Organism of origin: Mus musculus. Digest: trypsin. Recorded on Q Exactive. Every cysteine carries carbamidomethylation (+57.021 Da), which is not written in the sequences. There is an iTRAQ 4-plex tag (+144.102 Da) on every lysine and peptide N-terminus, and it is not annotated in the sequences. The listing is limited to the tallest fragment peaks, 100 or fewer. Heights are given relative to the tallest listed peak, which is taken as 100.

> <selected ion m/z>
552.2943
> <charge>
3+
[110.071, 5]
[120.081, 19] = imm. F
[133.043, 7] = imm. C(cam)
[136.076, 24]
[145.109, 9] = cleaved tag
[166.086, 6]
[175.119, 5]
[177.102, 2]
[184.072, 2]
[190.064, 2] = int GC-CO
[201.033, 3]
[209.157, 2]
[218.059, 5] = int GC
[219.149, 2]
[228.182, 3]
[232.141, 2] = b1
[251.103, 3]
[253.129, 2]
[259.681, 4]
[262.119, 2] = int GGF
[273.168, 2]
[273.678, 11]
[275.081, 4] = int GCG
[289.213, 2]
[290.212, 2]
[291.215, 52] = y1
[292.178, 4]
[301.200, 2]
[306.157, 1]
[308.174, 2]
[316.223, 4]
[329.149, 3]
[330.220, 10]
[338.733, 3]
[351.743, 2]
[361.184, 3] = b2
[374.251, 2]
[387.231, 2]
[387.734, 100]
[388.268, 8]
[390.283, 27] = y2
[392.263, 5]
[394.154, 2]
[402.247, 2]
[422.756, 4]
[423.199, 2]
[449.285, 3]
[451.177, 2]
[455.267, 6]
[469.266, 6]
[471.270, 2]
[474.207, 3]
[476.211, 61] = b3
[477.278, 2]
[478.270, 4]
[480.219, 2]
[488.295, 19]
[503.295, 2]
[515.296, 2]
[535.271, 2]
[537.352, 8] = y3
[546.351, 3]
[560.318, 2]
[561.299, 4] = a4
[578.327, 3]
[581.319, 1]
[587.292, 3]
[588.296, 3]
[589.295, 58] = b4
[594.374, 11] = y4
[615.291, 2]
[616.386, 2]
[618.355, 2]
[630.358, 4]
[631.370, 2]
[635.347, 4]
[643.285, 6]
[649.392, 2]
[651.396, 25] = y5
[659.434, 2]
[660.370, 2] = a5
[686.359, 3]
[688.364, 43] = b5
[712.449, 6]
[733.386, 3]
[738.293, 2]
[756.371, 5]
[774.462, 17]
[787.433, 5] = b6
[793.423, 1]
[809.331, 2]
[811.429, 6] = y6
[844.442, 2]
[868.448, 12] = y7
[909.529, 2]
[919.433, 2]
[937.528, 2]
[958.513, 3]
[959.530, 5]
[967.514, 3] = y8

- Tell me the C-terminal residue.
  Lysine [K].

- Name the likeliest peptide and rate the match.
  SEDIVVGCGGFVK
Estimated confidence: 99%

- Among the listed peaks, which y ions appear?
  y1, y2, y3, y4, y5, y6, y7 and y8.

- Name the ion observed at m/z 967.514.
  It is y8 at m/z 967.514: the last 8 residues (VGCGGFVK), charge 1+.